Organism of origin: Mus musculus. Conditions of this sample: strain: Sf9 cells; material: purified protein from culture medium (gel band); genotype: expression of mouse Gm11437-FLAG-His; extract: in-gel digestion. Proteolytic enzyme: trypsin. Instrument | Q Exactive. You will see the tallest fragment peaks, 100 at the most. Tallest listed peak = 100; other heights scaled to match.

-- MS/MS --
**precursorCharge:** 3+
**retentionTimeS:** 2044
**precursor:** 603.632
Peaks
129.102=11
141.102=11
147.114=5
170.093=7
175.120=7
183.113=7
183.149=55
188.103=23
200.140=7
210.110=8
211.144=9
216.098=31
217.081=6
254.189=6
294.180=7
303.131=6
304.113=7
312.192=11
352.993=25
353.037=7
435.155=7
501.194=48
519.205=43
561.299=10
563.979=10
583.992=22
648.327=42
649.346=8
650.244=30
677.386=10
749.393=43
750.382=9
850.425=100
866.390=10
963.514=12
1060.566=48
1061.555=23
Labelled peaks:
y1 +R: 175.120
y5: 561.299
y6 +S: 648.327
y8 +TT: 850.425
y9 +I: 963.514
y10 +P: 1060.566
b2 +(cam)-SA: 216.098
b3 +S: 303.131
b5 +SE: 519.205
b6 +M: 650.244
b5-H2O: 501.194
a2: 188.103
internal-PI-CO: 183.149
internal-PI: 211.144
internal-SE: 217.081
internal-PIT-H2O: 294.180
internal-SSE: 304.113
internal-PIT: 312.192
internal-SSEM: 435.155
Possible sequences:
1. (cam)-SASSEMVPITTSSTTPR	favoured